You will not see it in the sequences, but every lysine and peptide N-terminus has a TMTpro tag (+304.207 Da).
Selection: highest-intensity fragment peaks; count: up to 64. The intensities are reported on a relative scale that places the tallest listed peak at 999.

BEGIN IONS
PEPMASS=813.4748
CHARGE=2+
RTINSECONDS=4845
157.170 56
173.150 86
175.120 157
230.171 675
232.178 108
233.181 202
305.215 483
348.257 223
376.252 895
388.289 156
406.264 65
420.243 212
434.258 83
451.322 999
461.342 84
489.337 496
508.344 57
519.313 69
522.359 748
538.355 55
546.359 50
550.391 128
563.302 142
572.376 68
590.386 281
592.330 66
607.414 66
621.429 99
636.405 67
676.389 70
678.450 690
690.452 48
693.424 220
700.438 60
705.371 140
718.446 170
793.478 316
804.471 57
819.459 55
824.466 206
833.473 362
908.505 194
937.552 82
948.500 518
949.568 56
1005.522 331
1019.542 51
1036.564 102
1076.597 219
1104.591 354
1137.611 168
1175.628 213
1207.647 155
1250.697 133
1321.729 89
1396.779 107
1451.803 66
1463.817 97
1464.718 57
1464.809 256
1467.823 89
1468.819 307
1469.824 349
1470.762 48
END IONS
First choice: ALTQDDGVAK (0.99)
Chemical formula: C58[13C]14H122N14[15N]4O23 | Calculated monoisotopic mass: 1624.9281 Da | Precursor mass error: +4.3 ppm | Organism: Mus musculus | Observed mass: 1624.935 Da | Residues the ladder does not order: none
Assigned peaks:
y1 451.322
b1 376.252
y2 522.359
y4 678.450
b6 948.500
b2 489.337
whole tag 305.215
b5 833.473
b8 1104.591
b7 1005.522
y5 793.478
b3 590.386
a1 348.257
a8 1076.597
b9 1175.628
y6 908.505
b4 718.446
y8 1137.611
y9 1250.697
y7 1036.564
y3 621.429
a2 461.342
b3-18 572.376
b4-18 700.438
precursor-18^2 804.471
y7-17 1019.542
a4 690.452

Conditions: organism=Mus musculus. Sample details: run type: fraction series; material: liver; fraction: 31. Proteolysis was carried out with trypsin. Mass spectrometer Orbitrap Exploris 480, fragmentation HCD.